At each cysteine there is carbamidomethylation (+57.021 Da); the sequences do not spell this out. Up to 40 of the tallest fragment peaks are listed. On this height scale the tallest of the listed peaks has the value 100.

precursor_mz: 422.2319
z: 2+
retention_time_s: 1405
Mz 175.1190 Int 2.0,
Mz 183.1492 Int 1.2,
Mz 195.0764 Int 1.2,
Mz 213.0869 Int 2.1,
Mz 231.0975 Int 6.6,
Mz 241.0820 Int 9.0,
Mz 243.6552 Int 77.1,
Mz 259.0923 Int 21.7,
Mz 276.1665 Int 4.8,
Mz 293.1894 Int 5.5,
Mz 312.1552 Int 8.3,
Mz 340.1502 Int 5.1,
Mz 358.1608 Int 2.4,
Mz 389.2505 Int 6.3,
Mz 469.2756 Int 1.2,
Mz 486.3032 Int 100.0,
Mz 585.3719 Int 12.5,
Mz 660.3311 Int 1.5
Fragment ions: [(175.1190, "y1+ +R"), (276.1665, "y2+ +T"), (389.2505, "y3+ +L"), (486.3032, "y4+ +P"), (243.6552, "y4++"), (585.3719, "y5+ +V"), (293.1894, "y5++"), (259.0923, "b2+ +EE"), (358.1608, "b3+ +V"), (469.2756, "y4-NH3+"), (241.0820, "b2-H2O+"), (340.1502, "b3-H2O+"), (231.0975, "a2+")]
Putative peptide: EEVPLTR
Conf.: confident, 99%
Mods: none | Chemical formula: C36H62N10O13 | Share of listed intensity explained: 95% | Residues the ladder does not order: none

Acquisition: Experimental condition: run type: standard. The experiment used HCD for fragmentation. Source: synthetic peptides.